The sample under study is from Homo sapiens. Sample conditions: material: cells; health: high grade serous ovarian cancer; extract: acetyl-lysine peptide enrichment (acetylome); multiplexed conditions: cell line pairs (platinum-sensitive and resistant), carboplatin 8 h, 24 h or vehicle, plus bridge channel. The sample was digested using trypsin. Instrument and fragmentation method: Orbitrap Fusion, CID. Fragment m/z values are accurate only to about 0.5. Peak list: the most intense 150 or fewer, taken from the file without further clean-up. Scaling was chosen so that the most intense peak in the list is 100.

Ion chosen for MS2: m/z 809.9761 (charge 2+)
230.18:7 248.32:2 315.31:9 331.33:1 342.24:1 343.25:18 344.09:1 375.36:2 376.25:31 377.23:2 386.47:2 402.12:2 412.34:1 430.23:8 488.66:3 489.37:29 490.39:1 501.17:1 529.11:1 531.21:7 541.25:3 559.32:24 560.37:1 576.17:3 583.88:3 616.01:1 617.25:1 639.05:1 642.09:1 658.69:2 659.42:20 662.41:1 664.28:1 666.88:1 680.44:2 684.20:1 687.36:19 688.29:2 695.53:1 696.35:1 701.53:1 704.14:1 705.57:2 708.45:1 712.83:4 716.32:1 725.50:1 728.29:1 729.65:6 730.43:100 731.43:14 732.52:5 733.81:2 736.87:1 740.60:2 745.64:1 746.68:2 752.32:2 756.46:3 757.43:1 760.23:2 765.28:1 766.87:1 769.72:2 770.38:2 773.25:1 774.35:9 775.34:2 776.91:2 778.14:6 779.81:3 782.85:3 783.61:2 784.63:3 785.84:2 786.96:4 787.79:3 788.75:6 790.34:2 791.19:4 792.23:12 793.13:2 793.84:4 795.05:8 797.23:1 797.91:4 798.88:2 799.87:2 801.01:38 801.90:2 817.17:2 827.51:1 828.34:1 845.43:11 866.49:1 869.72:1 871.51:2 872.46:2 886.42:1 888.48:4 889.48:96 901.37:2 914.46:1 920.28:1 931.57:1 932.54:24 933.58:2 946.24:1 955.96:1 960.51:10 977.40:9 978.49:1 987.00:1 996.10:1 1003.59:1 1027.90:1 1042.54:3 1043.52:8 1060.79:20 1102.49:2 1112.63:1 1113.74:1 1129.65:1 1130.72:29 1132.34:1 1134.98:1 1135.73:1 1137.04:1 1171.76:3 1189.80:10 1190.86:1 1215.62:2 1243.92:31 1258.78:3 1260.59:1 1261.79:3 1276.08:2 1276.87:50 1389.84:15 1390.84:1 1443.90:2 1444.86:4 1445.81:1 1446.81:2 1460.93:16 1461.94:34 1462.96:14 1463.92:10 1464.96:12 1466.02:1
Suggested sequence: [+229.1629]-ISEQSDAK[+42.0106]LK[+229.1629]
P(correct): 99%
Chemical formula: C65[13C]8H125N15[15N]2O23 | Error: +2.0 ppm | Bond coverage: 9 of 9 | Protein match: ATP synthase F(1) complex subunit alpha, mitochondrial (ATP5F1A, P25705) | Protein's organism: Homo sapiens | Neutral mass: 1617.938 Da
Peak annotations: 315.31 (a1); 343.25 (b1); 376.25 (y1); 377.23 (y1 isotope); 430.23 (b2); 489.37 (y2); 490.39 (y2 isotope); 541.25 (b3-H2O); 559.32 (b3); 560.37 (b3 isotope); 659.42 (y3); 687.36 (b4); 688.29 (b4 isotope); 730.43 (y4); 731.43 (y4 isotope); 756.46 (b5-H2O); 774.35 (b5); 775.34 (b5 isotope); 801.01 (precursor-H2O++); 845.43 (y5); 889.48 (b6); 932.54 (y6); 933.58 (y6 isotope); 960.51 (b7); 1042.54 (y7-H2O); 1043.52 (y7-NH3); 1060.79 (y7); 1130.72 (b8); 1171.76 (y8-H2O); 1189.80 (y8); 1190.86 (y8 isotope); 1258.78 (y9-H2O); 1276.87 (y9)